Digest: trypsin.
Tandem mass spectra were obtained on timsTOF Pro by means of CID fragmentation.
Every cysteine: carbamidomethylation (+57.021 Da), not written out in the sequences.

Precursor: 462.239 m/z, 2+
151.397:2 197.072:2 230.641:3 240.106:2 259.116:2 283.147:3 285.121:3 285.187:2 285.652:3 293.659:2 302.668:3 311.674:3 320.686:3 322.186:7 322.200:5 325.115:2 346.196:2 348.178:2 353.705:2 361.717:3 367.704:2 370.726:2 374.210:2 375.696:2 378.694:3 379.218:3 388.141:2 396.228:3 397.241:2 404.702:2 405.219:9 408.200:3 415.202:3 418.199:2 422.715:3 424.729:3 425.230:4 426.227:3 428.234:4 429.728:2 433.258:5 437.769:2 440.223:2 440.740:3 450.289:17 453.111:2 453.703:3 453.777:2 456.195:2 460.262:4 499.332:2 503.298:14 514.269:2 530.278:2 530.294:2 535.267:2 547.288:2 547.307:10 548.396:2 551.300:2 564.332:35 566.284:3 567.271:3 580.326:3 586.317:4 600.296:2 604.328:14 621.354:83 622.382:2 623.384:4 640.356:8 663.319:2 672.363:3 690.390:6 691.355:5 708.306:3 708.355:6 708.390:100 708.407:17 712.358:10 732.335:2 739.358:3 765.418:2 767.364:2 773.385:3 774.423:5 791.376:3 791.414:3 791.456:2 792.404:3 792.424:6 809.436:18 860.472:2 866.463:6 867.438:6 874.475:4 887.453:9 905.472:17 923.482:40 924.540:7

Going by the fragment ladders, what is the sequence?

The 2+ precursor at m/z 462.239 corresponds to a neutral mass of 922.463 Da.

y series (read from the C-terminus; start 19.018, water plus a proton):
y2 322.186: +303.168 = a gap that may be F + R (this step gives no order)
y3 450.289: +128.103 = K
y4 564.332: +114.043 = N
y5 621.354: +57.022 = G
y6 708.390: +87.036 = S
y7 809.436: +101.046 = T
y8 866.463: +57.027 = G
Subtract the last y ion from the whole peptide (MH+): 57.01 = G

What the steps support is GGTSGNK[303.168]; they leave the rest open.

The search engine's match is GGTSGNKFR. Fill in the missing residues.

303.168 Da is FR, whose residues add up to 303.170.
The peptide's calculated mass is 922.462 Da.

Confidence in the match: very high
What each peak is: [(285.121, "b4-H2O"), (302.668, "y5-NH3 2+"), (322.186, "y2"), (405.219, "y7 2+"), (424.729, "y8-H2O 2+"), (433.258, "y3-NH3"), (450.289, "y3"), (456.195, "b6-H2O"), (547.307, "y4-NH3"), (564.332, "y4"), (604.328, "y5-NH3"), (621.354, "y5"), (691.355, "y6-NH3"), (708.390, "y6"), (732.335, "b8-NH3"), (791.414, "y7-H2O"), (792.404, "y7-NH3"), (809.436, "y7"), (866.463, "y8"), (923.482, "parent")]